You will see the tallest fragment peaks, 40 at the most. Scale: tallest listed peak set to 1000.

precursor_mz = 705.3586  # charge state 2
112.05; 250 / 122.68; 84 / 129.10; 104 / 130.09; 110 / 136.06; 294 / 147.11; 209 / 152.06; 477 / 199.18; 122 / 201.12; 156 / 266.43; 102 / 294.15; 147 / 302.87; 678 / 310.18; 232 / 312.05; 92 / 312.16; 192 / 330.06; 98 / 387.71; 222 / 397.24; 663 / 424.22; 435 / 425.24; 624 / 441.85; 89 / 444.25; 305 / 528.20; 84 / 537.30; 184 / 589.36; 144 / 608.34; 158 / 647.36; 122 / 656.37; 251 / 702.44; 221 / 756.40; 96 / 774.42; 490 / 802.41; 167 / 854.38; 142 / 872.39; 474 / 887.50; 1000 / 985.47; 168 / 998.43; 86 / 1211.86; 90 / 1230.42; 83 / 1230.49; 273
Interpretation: [Gln->pyro-Glu]-QSLLLS[Phospho]PALNYK (confidence 0.98)
Mods: cyclisation to pyroglutamate on the N-terminus and phosphorylation on S6; Mass error: +1.6 ppm; Explained intensity: 63%; Cleavages seen: 8 of 11; Source protein: Prickle-like protein 1 (PRICKLE1, Q96MT3); Taxon: Homo sapiens; Precursor neutral mass: 1408.703 Da
Marked peaks: 147.11 (y1), 310.18 (y2), 424.22 (y3), 537.30 (y4), 608.34 (y5), 872.39 (y7), 985.47 (y8), 312.16 (b3), 425.24 (b4), 129.10 (y1-H2O), 130.09 (y1-NH3), 774.42 (y7-H3PO4), 854.38 (y7-H2O), 387.71 (y7-H3PO4²⁺), 887.50 (y8-H3PO4), 444.25 (y8-H3PO4²⁺), 294.15 (b3-H2O), 397.24 (a4), 656.37 (precursor-H3PO4²⁺), 201.12 (int(SL))

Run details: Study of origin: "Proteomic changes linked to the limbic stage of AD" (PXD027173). Organism: Homo sapiens. The sample was digested using trypsin. Peptides were fragmented with HCD and the spectra were recorded on Q Exactive HF.